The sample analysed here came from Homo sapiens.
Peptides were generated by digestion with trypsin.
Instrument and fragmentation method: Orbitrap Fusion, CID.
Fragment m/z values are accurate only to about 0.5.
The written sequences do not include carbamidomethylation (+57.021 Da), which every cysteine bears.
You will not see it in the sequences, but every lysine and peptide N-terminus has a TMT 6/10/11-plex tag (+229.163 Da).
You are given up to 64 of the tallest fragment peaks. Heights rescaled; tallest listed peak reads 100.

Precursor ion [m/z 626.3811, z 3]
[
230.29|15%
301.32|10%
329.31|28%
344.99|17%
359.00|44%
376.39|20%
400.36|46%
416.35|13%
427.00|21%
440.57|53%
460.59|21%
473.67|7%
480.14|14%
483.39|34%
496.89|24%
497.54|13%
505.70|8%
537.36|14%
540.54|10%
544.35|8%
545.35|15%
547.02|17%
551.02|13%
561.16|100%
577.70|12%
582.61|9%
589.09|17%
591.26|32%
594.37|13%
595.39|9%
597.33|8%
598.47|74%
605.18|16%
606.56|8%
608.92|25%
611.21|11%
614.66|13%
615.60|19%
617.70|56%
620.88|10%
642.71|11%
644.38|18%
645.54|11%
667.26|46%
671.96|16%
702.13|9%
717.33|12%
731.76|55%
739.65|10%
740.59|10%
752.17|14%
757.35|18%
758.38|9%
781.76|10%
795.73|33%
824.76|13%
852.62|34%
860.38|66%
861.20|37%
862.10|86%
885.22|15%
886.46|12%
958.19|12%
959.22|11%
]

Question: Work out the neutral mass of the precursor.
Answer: 1876.121 Da, i.e. (m/z − 1.00728) × 3.

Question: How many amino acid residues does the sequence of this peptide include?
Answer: Its length is 11 residues.

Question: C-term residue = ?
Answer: Arginine, symbol R.

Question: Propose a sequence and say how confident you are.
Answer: KEYIQLVEQLR
Conf.: 0.99
Other possibilities: none close

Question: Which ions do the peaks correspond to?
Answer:
  561.16 b5^2
  617.70 b6^2
  731.76 b8^2
  440.57 b3^2
  667.26 b7^2
  359.00 b2^2
  795.73 b9^2
  496.89 b4^2
  644.38 y5
  757.35 y6
  545.35 y4
  416.35 y3
  758.38 y6 13C

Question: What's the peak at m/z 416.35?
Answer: The ion at m/z 416.35 is y3, corresponding to the last 3 residues (QLR), charge 1+.

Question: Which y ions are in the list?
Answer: y3, y4, y5 and y6.